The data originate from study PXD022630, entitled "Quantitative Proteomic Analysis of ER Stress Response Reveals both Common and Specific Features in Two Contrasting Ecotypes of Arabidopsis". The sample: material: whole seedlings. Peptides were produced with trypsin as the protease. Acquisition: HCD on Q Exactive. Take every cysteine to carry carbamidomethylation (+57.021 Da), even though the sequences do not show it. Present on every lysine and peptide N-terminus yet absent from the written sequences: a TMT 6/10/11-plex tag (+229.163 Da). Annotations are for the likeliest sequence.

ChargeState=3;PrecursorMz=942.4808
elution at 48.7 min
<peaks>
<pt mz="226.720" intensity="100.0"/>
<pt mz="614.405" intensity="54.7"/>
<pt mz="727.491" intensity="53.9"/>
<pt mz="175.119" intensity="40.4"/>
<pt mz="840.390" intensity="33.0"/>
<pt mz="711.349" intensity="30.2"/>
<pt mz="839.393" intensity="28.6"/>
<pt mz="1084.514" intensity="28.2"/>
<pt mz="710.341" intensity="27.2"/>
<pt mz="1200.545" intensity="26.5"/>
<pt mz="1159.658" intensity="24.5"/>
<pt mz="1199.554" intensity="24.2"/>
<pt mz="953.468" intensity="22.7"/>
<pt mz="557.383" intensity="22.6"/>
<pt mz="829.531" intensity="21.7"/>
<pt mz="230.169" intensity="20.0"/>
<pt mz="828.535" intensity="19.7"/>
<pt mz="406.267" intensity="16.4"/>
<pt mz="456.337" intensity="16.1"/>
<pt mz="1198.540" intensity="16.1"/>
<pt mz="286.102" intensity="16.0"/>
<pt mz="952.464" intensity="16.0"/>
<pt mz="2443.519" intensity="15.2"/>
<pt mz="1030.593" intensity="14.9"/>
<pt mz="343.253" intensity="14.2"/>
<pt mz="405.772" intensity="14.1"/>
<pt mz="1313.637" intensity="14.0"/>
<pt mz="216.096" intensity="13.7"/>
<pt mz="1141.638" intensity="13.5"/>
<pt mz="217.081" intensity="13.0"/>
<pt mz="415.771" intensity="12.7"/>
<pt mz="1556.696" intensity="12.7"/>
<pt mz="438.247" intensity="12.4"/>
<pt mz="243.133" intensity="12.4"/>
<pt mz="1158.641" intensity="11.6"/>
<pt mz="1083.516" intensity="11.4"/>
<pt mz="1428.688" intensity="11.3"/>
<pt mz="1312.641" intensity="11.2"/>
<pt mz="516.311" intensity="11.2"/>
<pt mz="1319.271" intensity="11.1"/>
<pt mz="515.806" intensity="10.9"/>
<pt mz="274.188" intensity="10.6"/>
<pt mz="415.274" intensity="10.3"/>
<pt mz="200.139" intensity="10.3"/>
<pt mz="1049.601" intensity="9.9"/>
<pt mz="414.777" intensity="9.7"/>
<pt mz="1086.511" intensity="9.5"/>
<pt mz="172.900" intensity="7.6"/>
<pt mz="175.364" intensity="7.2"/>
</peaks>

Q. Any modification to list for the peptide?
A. No, none to report.

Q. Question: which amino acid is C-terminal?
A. Arginine, symbol R.

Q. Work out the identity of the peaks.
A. 175.12 -> y(1) | 230.17 -> whole tag | 274.19 -> y(2) | 343.25 -> b(1) | 456.34 -> b(2) | 557.38 -> b(3) | 614.41 -> b(4) | 710.34 -> y(6) | 727.49 -> b(5) | 828.54 -> b(6) | 839.39 -> y(7) | 952.46 -> y(8) | 1030.59 -> b(8) | 1083.52 -> y(9) | 1141.64 -> b(9)-NH3 | 1158.64 -> b(9) | 1198.54 -> y(10)

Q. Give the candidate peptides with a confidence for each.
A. ILTGLTDSQLENLDMIEGSEYVR, 0.99

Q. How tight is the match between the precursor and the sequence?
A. The error is -5.7 ppm relative to the theoretical m/z of 942.4862.

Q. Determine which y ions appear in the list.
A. y1, y2, y6, y7, y8, y9 and y10.

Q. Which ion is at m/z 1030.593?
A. mz=1030.593; ion=b(8); description=the first 8 residues (ILTGLTDS), charge 1+